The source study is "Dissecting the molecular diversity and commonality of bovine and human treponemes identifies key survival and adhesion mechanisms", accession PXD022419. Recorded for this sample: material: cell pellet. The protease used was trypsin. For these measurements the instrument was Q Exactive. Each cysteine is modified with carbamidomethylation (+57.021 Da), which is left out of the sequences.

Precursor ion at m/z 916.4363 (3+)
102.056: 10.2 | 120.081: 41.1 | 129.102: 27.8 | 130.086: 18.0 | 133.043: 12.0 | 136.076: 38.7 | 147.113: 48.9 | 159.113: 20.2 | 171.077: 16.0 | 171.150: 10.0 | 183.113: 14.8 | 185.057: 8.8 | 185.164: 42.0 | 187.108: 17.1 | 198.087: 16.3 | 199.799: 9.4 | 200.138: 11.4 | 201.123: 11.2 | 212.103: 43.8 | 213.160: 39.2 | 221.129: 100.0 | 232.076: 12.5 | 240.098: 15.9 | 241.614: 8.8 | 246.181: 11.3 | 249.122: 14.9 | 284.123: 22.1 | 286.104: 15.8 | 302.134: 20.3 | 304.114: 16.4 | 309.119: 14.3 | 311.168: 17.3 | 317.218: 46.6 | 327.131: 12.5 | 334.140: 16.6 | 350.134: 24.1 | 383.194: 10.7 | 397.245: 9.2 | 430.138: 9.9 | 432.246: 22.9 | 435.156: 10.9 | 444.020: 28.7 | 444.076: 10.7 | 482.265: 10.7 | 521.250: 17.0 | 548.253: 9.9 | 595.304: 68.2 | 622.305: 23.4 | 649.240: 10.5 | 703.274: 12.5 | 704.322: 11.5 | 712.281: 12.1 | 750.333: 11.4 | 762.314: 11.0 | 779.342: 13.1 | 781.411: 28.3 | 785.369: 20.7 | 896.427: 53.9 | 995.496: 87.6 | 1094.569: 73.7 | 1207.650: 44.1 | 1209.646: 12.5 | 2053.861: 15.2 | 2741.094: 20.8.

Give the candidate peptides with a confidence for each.
TFDNGMICASEQSVIVVDSVYDAVK - 99%

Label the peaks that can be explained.
mz,ion
102.056,immonium E
120.081,immonium F
129.102,y1-H2O
130.086,y1-NH3
133.043,immonium C(cam)
136.076,immonium Y
147.113,y1
159.113,y3++
185.164,int(VI-CO)
187.108,int(SV)
213.160,int(VI)
221.129,a2
232.076,int(CA)
246.181,y2
249.122,b2
284.123,int(VDS-H2O)
302.134,int(VDS)
317.218,y3
350.134,int(YDA)
432.246,y4
595.304,y5
649.240,b6-NH3
762.314,b7-NH3
779.342,b7
781.411,y7
896.427,y8
995.496,y9
1094.569,y10
1207.650,y11

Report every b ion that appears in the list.
b2 and b7.

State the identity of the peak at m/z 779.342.
The signal at m/z 779.342 is annotated b7: the first 7 residues (TFDNGMI), charge 1+.

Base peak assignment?
The ion a2 gives the peak at m/z 221.129; it corresponds to the first 2 residues (TF), charge 1+, minus CO.

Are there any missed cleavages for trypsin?
None.